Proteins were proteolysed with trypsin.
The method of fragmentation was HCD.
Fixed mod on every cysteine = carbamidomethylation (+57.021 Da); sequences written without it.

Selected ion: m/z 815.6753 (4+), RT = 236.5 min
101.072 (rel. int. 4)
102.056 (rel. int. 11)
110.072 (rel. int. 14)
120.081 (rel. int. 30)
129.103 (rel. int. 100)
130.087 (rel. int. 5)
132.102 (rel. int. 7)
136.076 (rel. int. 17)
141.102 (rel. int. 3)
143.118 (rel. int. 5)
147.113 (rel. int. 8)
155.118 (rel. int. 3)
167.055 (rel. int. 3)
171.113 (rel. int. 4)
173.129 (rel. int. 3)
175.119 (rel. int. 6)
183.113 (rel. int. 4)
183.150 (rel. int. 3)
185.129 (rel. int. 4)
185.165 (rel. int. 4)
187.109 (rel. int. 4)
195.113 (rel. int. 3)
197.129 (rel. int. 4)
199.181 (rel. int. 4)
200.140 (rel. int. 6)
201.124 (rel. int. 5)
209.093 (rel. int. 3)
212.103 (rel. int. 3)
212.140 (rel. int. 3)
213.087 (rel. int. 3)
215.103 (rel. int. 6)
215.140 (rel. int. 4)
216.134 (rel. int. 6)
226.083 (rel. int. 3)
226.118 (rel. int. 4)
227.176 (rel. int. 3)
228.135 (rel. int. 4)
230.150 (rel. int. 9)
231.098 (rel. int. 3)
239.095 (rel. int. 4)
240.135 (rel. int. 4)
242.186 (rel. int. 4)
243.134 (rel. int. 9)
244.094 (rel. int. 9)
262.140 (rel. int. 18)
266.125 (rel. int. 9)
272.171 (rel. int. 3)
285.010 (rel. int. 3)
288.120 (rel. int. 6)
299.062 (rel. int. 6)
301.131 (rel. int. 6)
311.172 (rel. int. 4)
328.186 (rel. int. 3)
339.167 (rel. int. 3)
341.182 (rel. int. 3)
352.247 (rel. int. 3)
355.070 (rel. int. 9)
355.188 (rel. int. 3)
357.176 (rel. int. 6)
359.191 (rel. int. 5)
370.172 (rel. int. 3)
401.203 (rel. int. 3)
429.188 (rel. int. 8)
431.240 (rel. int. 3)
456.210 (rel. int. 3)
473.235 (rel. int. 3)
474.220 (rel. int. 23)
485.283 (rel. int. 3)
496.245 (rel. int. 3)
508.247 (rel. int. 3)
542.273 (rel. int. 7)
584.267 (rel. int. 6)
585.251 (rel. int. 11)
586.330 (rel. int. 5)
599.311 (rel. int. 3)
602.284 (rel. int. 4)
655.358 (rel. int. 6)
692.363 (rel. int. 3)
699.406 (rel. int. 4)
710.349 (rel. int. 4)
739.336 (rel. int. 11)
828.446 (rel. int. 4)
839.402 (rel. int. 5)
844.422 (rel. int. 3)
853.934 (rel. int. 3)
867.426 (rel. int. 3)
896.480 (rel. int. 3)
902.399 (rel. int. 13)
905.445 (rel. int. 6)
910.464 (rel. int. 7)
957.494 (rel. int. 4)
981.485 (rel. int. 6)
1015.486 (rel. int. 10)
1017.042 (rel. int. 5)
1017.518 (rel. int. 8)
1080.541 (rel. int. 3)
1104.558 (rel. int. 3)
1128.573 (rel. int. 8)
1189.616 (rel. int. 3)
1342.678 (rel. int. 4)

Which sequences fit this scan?
TKENILEEFSKVTEGLVDVILYHQPDDK - confident, 99%

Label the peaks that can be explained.
101.072,imm(Q)
102.056,imm(E)
110.072,imm(H)
120.081,imm(F)
129.103,y1-18
130.087,y1-17
136.076,imm(Y)
147.113,y1
212.140,b2-18
230.150,b2
262.140,y2
288.120,int TEG
328.186,int LVD
339.167,y8^3
341.182,b3-18
357.176,int ENI
359.191,b3
370.172,y6^2
401.203,int TEGL
429.188,int YHQ
456.210,b4-17
473.235,b4
474.220,y4
508.247,y8^2
542.273,int LYHQ
584.267,y5-18
585.251,y5-17
586.330,b5
602.284,y5
699.406,b6
739.336,y6
828.446,b7
844.422,b15-18^2
902.399,y7
957.494,b8
1015.486,y8
1017.042,b18^2
1104.558,b9
1128.573,y9
1342.678,y11

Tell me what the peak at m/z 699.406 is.
The ion at m/z 699.406 is b6, corresponding to the first 6 residues (TKENIL), charge 1+.

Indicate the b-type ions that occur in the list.
b2, b3, b4, b5, b6, b7, b8, b9 and b18.

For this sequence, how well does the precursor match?
Since the calculated m/z is 815.6738, the error works out to +1.9 ppm.

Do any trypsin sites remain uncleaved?
Number missed: 2, directly after K2 and K11.